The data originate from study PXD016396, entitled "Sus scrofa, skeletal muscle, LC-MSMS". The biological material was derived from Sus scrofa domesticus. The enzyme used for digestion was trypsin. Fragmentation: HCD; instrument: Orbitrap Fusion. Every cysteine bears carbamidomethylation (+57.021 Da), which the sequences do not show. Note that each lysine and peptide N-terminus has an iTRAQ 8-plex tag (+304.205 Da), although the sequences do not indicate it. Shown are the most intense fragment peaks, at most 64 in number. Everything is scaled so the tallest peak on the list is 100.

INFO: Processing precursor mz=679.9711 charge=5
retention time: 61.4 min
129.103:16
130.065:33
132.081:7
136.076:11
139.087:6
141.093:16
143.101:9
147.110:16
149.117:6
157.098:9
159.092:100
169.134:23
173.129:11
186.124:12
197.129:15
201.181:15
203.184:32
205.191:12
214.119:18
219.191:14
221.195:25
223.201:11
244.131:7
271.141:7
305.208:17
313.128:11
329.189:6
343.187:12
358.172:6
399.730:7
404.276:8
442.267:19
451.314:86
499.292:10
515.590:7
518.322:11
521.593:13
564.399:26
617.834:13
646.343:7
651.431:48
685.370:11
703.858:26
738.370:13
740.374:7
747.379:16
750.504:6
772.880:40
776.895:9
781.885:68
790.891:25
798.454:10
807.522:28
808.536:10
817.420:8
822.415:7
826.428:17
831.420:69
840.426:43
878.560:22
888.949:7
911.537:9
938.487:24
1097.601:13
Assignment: HGWILGEHGDSSVPVWSGVNVAGVSLK, high, 99%
Chemical formula: C140[13C]14H239N41[15N]2O43
Mass error: -1.7 ppm
Explained intensity: 68%
Bond coverage: 20 of 26
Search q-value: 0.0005
Peptide ends: one end was not made by the enzyme
Order not shown by the fragments: G6-E7, W16-V21
Marked peaks:
129.103:16 [int GV-CO]
130.065:33 [n/a]
132.081:7 [n/a]
136.076:11 [n/a]
139.087:6 [n/a]
141.093:16 [n/a]
143.101:9 [n/a]
147.110:16 [n/a]
149.117:6 [n/a]
157.098:9 [int GV]
159.092:100 [immonium W]
169.134:23 [int VP-CO]
173.129:11 [n/a]
186.124:12 [int VN-CO]
197.129:15 [int VP]
201.181:15 [n/a]
203.184:32 [n/a]
205.191:12 [n/a]
214.119:18 [int VN]
219.191:14 [n/a]
221.195:25 [n/a]
223.201:11 [n/a]
244.131:7 [int SGV]
271.141:7 [int GVN]
305.208:17 [n/a]
313.128:11 [n/a]
329.189:6 [n/a]
343.187:12 [b3++]
358.172:6 [int SGVN]
399.730:7 [b4++]
404.276:8 [n/a]
442.267:19 [b1]
451.314:86 [y1]
499.292:10 [b2]
515.590:7 [n/a]
518.322:11 [n/a]
521.593:13 [n/a]
564.399:26 [y2]
617.834:13 [b8++]
646.343:7 [b9++]
651.431:48 [y3]
685.370:11 [b3]
703.858:26 [b10++]
738.370:13 [b11-H2O++]
740.374:7 [n/a]
747.379:16 [b11++]
750.504:6 [y4]
772.880:40 [n/a]
776.895:9 [n/a]
781.885:68 [b12-H2O++]
790.891:25 [b12++]
798.454:10 [b4]
807.522:28 [y5]
808.536:10 [n/a]
817.420:8 [n/a]
822.415:7 [n/a]
826.428:17 [n/a]
831.420:69 [b13-H2O++]
840.426:43 [b13++]
878.560:22 [y6]
888.949:7 [b14++]
911.537:9 [b5]
938.487:24 [b15++]
1097.601:13 [b7]